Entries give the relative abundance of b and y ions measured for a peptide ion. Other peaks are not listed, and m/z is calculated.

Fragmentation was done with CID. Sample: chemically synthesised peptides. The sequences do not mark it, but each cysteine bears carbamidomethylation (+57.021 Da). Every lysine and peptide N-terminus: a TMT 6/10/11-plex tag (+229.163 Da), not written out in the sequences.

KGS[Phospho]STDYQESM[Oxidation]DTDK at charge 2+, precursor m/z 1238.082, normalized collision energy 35
#1 376.276 : 72 "y1"
#2 491.303 : 4 "y2"
#3 587.428 : 22 "b1"
#4 592.350 : 75 "y3"
#5 644.450 : 9 "b2"
#6 707.377 : 11 "y4"
#7 767.863 : 2 "b9²⁺"
#8 854.413 : 3 "y5"
#9 884.897 : 4 "b11²⁺"
#10 898.480 : 2 "b4"
#11 916.361 : 2 "y13²⁺"
#12 941.445 : 21 "y6"
#13 942.410 : 26 "b12²⁺"
#14 944.871 : 6 "y14²⁺"
#15 992.934 : 8 "b13²⁺"
#16 999.528 : 8 "b5"
#17 1050.448 : 18 "b14²⁺"
#18 1070.487 : 19 "y7"
#19 1114.555 : 77 "b6"
#20 1198.546 : 100 "y8"
#21 1277.618 : 6 "b7"
#22 1361.609 : 56 "y9"
#23 1405.677 : 6 "b8"
#24 1476.636 : 3 "y10"
#25 1534.719 : 13 "b9"
#26 1577.684 : 4 "y11"
#27 1621.751 : 2 "b10"
#28 1664.716 : 11 "y12"
#29 1768.786 : 4 "b11"
#30 1883.813 : 13 "b12"
#31 1888.736 : 2 "y14"
#32 1984.861 : 9 "b13"

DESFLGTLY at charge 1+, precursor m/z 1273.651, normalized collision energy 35
#1 474.240 : 34 "b2"
#2 561.272 : 49 "b3"
#3 708.340 : 98 "b4"
#4 821.424 : 100 "b5"
#5 878.446 : 61 "b6"
#6 979.493 : 93 "b7"
#7 1092.578 : 66 "b8"

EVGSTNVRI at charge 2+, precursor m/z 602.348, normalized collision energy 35
#1 288.203 : 3 "y2"
#2 359.213 : 43 "b1"
#3 387.271 : 4 "y3"
#4 423.246 : 1 "y8²⁺"
#5 458.281 : 28 "b2"
#6 501.314 : 5 "y4"
#7 515.303 : 20 "b3"
#8 536.801 : 100 "b8²⁺"
#9 689.394 : 5 "y6"
#10 703.382 : 14 "b5"
#11 746.416 : 32 "y7"
#12 817.425 : 44 "b6"
#13 845.484 : 41 "y8"
#14 916.494 : 25 "b7"

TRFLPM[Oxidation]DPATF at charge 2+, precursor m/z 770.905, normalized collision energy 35
#1 267.134 : 3 "y2"
#2 435.224 : 14 "y4"
#3 496.283 : 2 "b6²⁺"
#4 550.251 : 2 "y5"
#5 553.797 : 100 "b7²⁺"
#6 602.323 : 3 "b8²⁺"
#7 605.800 : 6 "y10²⁺"
#8 634.387 : 3 "b3"
#9 637.842 : 14 "b9²⁺"
#10 688.366 : 50 "b10²⁺"
#11 697.286 : 17 "y6"
#12 747.471 : 15 "b4"
#13 794.339 : 6 "y7"
#14 991.560 : 2 "b6"
#15 1106.587 : 23 "b7"
#16 1210.593 : 1 "y10"
#17 1274.677 : 2 "b9"

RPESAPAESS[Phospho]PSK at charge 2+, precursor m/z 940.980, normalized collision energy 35
#1 376.276 : 14 "y1"
#2 386.271 : 32 "b1"
#3 463.308 : 4 "y2"
#4 483.324 : 2 "b2"
#5 560.361 : 100 "y3"
#6 612.367 : 27 "b3"
#7 661.303 : 1 "b10²⁺"
#8 699.399 : 9 "b4"
#9 727.359 : 1 "y4"
#10 753.345 : 6 "b12²⁺"
#11 770.436 : 37 "b5"
#12 814.391 : 28 "y5"
#13 867.489 : 9 "b6"
#14 1014.471 : 10 "y7"
#15 1067.568 : 46 "b8"
#16 1111.523 : 26 "y8"
#17 1154.600 : 8 "b9"
#18 1182.561 : 2 "y9"
#19 1269.593 : 16 "y10"
#20 1321.599 : 4 "b10"
#21 1398.635 : 9 "y11"
#22 1495.688 : 24 "y12"

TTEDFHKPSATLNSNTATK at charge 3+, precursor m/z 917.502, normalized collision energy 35
#1 331.218 : 4 "b1"
#2 376.276 : 18 "y1"
#3 477.323 : 9 "y2"
#4 480.735 : 2 "b6²⁺"
#5 539.309 : 2 "y8²⁺"
#6 548.361 : 7 "y3"
#7 561.308 : 9 "b3"
#8 649.408 : 11 "y4"
#9 659.364 : 100 "b7²⁺"
#10 668.867 : 11 "y11²⁺"
#11 676.335 : 78 "b4"
#12 717.393 : 11 "y12²⁺"
#13 751.406 : 4 "b9²⁺"
#14 763.451 : 9 "y5"
#15 786.925 : 7 "b10²⁺"
#16 823.404 : 13 "b5"
#17 837.449 : 16 "b11²⁺"
#18 850.483 : 13 "y6"
#19 893.991 : 11 "b12²⁺"
#20 896.022 : 76 "y13²⁺"
#21 951.012 : 18 "b13²⁺"
#22 960.462 : 22 "b6"
#23 964.526 : 27 "y7"
#24 994.528 : 4 "b14²⁺"
#25 1038.086 : 96 "y15²⁺"
#26 1051.550 : 9 "b15²⁺"
#27 1077.610 : 9 "y8"
#28 1095.600 : 16 "y16²⁺"
#29 1102.073 : 7 "b16²⁺"
#30 1137.592 : 9 "b17²⁺"
#31 1160.121 : 9 "y17²⁺"
#32 1178.658 : 9 "y9"
#33 1188.116 : 7 "b18²⁺"
#34 1210.645 : 13 "y18²⁺"
#35 1249.695 : 11 "y10"
#36 1317.720 : 13 "b7"
#37 1336.727 : 4 "y11"
#38 1433.780 : 47 "y12"